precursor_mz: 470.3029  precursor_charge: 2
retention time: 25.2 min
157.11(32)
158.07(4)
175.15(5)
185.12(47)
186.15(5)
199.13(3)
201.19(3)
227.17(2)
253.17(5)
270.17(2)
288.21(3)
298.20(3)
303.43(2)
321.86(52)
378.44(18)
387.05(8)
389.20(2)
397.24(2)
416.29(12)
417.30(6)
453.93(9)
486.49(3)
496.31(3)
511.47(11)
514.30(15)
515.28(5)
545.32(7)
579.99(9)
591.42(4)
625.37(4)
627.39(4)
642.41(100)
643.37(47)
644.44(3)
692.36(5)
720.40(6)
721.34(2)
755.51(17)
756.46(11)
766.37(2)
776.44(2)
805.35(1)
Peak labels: 157.11 a2, 185.12 b2, 270.17 a3, 298.20 b3, 321.86 y5 2+, 378.44 y6 2+, 416.29 y3, 496.31 a5, 545.32 y4, 625.37 y5-NH3, 642.41 y5, 643.37 y5 13C, 755.51 y6, 756.46 y6 13C, 776.44 b7-NH3
Proposed peptide: ALLPELRK (confidence 99%)
Modified residues: none
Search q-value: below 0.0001
Organism: Mus musculus
Residues whose order the peaks leave open: A1-L2, L6-K8

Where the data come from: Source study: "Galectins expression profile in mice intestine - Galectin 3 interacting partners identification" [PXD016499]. Organism of origin: Mus musculus. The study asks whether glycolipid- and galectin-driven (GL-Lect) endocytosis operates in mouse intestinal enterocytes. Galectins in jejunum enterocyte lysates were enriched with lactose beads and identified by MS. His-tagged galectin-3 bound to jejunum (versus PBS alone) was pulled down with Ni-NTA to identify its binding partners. Sample details: strain: C57BL/6; material: jejunum enterocytes. Proteolysis: trypsin. Peptides were fragmented with HCD. MS2 resolution: low (0.5 m/z tolerance).